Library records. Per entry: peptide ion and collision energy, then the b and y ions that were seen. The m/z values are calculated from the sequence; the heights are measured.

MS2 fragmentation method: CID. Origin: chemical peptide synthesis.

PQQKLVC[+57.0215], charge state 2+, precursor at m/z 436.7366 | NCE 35
179.05   82 = y_1+
226.12   35 = b_2+
278.12   29 = y_2+
347.72   11 = b_6++
354.18   13 = b_3+
388.21   8 = y_6++
391.20   10 = y_3+
482.27   16 = b_4+
519.30   13 = y_4+
595.36   22 = b_5+
647.35   67 = y_5+
694.42   100 = b_6+
775.41   12 = y_6+

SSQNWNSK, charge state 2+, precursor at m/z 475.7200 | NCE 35
147.11   9 = y_1+
175.07   14 = b_2+
234.14   14 = y_2+
303.13   4 = b_3+
348.19   21 = y_3+
388.69   100 = y_6++
417.17   12 = b_4+
432.20   21 = y_7++
534.27   25 = y_4+
603.25   11 = b_5+
648.31   64 = y_5+
717.30   6 = b_6+
776.37   41 = y_6+
804.33   16 = b_7+

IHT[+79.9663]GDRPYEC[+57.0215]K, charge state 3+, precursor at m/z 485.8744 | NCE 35
216.59   3 = b_3++
245.10   3 = b_4++
251.15   100 = b_2+
302.61   3 = b_5++
307.14   79 = y_2+
348.65   10 = y_5++
380.66   69 = b_6++
426.71   59 = y_6++
429.19   10 = b_7++
432.16   38 = b_3+
436.19   59 = y_3+
510.72   7 = b_8++
512.73   90 = y_8++
575.24   100 = b_9++
599.25   10 = y_4+
603.24   72 = y_9++
604.21   31 = b_5+
655.26   34 = b_10++
671.77   55 = y_10++
696.30   55 = y_5+
760.31   7 = b_6+

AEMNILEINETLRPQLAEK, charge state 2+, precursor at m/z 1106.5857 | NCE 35
347.19   3 = y_3+
446.17   3 = b_4+
460.28   4 = y_4+
559.25   10 = b_5+
588.34   2 = y_5+
649.86   3 = y_11++
672.34   6 = b_6+
685.39   43 = y_6+
706.40   2 = y_12++
764.40   1 = b_13++
770.92   14 = y_13++
801.38   11 = b_7+
812.92   2 = b_14++
827.46   11 = y_14++
841.49   33 = y_7+
876.95   2 = b_15++
884.00   27 = y_15++
914.47   9 = b_8+
933.49   4 = b_16++
941.03   18 = y_16++
954.57   18 = y_8+
969.01   6 = b_17++
1006.55   48 = y_17++
1028.51   5 = b_9+
1033.53   9 = b_18++
1055.62   35 = y_9+
1071.07   8 = y_18++
1157.55   8 = b_10+
1184.66   18 = y_10+
1258.60   3 = b_11+
1298.71   72 = y_11+
1371.68   4 = b_12+
1411.79   60 = y_12+
1527.78   100 = b_13+
1540.83   57 = y_13+
1624.84   2 = b_14+
1653.92   49 = y_14+
1752.89   7 = b_15+
1767.00   5 = y_15+
1865.98   11 = b_16+
1881.04   2 = y_16+
1937.02   12 = b_17+

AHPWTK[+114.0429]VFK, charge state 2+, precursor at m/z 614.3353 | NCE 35
209.10   29 = b_2+
294.18   1 = y_2+
492.24   1 = b_4+
510.29   27 = y_7++
541.28   2 = b_8++
578.82   4 = y_8++
593.28   1 = b_5+
736.44   3 = y_5+
922.51   2 = y_6+
934.49   2 = b_7+
1019.57   100 = y_7+
1081.56   3 = b_8+

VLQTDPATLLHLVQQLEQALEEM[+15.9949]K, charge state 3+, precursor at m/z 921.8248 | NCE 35
294.15   2 = y_2+
341.22   4 = b_3+
423.19   6 = y_3+
442.27   2 = b_4+
552.23   16 = y_4+
553.77   2 = y_9++
557.29   11 = b_5+
595.33   1 = b_11++
617.80   1 = y_10++
651.87   3 = b_12++
654.35   2 = b_6+
665.32   11 = y_5+
681.83   2 = y_11++
701.41   2 = b_13++
725.38   1 = b_7+
731.37   1 = y_12++
736.35   8 = y_6+
765.44   5 = b_14++
787.91   2 = y_13++
826.43   1 = b_8+
829.47   5 = b_15++
856.44   4 = y_14++
864.41   13 = y_7+
886.01   7 = b_16++
912.98   8 = y_15++
939.51   1 = b_9+
950.53   7 = b_17++
969.52   3 = y_16++
993.46   14 = y_8+
1014.56   7 = b_18++
1020.05   3 = y_17++
1050.08   15 = b_19++
1052.60   2 = b_10+
1055.56   2 = y_18++
1104.09   100 = y_19++
1106.54   27 = y_9+
1161.60   23 = y_20++
1171.14   15 = b_21++
1212.13   69 = y_21++
1234.60   4 = y_10+
1235.66   6 = b_22++
1276.16   46 = y_22++
1302.74   1 = b_12+
1309.18   8 = b_23++
1332.70   3 = y_23++
1362.66   4 = y_11+
1401.81   3 = b_13+
1529.87   1 = b_14+

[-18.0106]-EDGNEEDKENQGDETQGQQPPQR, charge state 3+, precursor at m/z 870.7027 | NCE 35
398.13   1 = b_4+
400.23   2 = y_3+
469.74   2 = y_8++
497.28   87 = y_4+
520.27   3 = y_9++
527.17   4 = b_5+
625.34   16 = y_5+
656.22   3 = b_6+
664.26   1 = b_12++
670.81   3 = y_12++
721.77   1 = b_13++
734.84   1 = y_13++
753.40   4 = y_6+
771.24   2 = b_7+
786.29   3 = b_14++
791.86   3 = y_14++
810.42   18 = y_7+
836.81   7 = b_15++
856.39   1 = y_15++
899.34   2 = b_8+
900.84   3 = b_16++
920.43   2 = y_16++
929.35   7 = b_17++
938.48   6 = y_8+
977.95   3 = y_17++
993.38   12 = b_18++
1028.38   8 = b_9+
1039.53   5 = y_9+
1042.47   3 = y_18++
1057.41   100 = b_19++
1105.94   1 = b_20++
1106.99   2 = y_19++
1142.42   7 = b_10+
1218.49   5 = b_22++
1270.48   12 = b_11+
1327.50   2 = b_12+
1442.53   4 = b_13+
1571.57   5 = b_14+
1672.62   2 = b_15+
1800.68   2 = b_16+

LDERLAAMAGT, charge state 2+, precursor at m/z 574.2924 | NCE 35
379.16   17 = y_4+
450.20   28 = y_5+
486.25   33 = b_9++
514.26   22 = b_4+
514.76   100 = b_10++
627.35   6 = b_5+
698.38   39 = b_6+
769.42   39 = b_7+
900.46   72 = b_8+
971.50   50 = b_9+
1028.52   11 = b_10+

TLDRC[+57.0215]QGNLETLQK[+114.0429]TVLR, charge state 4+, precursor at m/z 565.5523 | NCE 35
215.14   4 = b_2+
288.20   2 = y_2+
365.73   1 = y_5++
387.27   3 = y_3+
416.19   1 = b_7++
429.76   1 = y_6++
473.21   3 = b_8++
486.27   2 = b_4+
488.32   6 = y_4+
529.76   5 = b_9++
536.83   7 = y_8++
538.64   2 = y_13+++
591.30   1 = b_14+++
594.28   1 = b_10++
601.35   7 = y_9++
644.01   3 = y_15+++
644.80   4 = b_11++
646.30   1 = b_5+
657.89   5 = y_10++
682.36   100 = y_16+++
701.34   1 = b_12++
714.91   3 = y_11++
720.05   3 = y_17+++
730.46   3 = y_5+
743.42   6 = y_12++
765.37   1 = b_13++
774.36   2 = b_6+
858.52   2 = y_6+

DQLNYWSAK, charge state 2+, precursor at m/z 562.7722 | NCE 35
218.15   4 = y_2+
244.09   63 = b_2+
246.13   1 = y_4++
305.18   24 = y_3+
357.18   20 = b_3+
441.23   8 = y_7++
471.22   12 = b_4+
491.26   29 = y_4+
505.26   26 = y_8++
634.28   17 = b_5+
654.32   31 = y_5+
768.37   76 = y_6+
820.36   11 = b_6+
881.45   100 = y_7+
907.39   3 = b_7+
978.43   7 = b_8+

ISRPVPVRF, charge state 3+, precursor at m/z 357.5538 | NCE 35
201.12   2 = b_2+
259.66   67 = y_4++
277.18   57 = b_5++
309.19   1 = y_5++
322.19   2 = y_2+
325.70   8 = b_6++
421.26   10 = y_3+
435.77   8 = y_7++
453.29   2 = b_8++
454.28   1 = b_4+
479.29   100 = y_8++
518.31   64 = y_4+
553.35   26 = b_5+

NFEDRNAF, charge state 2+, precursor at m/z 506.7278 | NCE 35
166.09   23 = y_1+
237.12   5 = y_2+
262.12   37 = b_2+
351.17   2 = y_3+
388.67   3 = b_6++
391.16   15 = b_3+
424.19   46 = b_7++
449.71   18 = y_7++
622.29   31 = y_5+
662.29   3 = b_5+
751.34   100 = y_6+
776.33   7 = b_6+
847.37   42 = b_7+